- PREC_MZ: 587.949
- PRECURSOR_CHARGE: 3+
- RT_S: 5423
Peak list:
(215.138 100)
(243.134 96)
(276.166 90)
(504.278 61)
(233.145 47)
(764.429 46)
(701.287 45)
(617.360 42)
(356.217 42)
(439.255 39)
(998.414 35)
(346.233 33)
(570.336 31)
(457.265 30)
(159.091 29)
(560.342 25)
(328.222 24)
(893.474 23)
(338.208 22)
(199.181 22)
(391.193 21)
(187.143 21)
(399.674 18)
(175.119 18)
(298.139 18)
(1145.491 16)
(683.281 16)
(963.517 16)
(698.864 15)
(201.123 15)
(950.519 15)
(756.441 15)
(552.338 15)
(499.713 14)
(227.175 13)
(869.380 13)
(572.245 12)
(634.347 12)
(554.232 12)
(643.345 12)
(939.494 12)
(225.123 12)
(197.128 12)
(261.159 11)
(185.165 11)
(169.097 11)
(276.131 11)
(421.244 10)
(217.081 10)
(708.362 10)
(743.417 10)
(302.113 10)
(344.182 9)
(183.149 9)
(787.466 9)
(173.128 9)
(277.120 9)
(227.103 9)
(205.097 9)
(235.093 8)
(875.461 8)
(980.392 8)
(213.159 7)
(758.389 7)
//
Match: EGHTFEPAEFIIDTR (prob. 99%)
PTMs: none
Theoretical neutral mass: 1760.8370 Da
Share of listed intensity explained: 36%
Residues the ladder does not order: E1-F5
Peak assignments: y1 (175.119), y2 (276.166), int EPA (298.139), y3 (391.193), b7^2+ (399.674), b9^2+ (499.713), y4 (504.278), b5-H2O (554.232), b5 (572.245), y5 (617.360), b6-H2O (683.281), b6 (701.287), y6 (764.429), b8 (869.380), y7-H2O (875.461), y7 (893.474), b9 (998.414), b10 (1145.491)

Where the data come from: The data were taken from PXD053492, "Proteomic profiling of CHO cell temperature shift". The sample was obtained from Cricetulus griseus. The sample: strain: CHO-K1 (monoclonal antibody producing); material: cells; medium: SFM-II; treatment: temperature shift to 31 °C. Enzyme: trypsin. The mass spectrometer used was Orbitrap Eclipse, with HCD as the fragmentation method.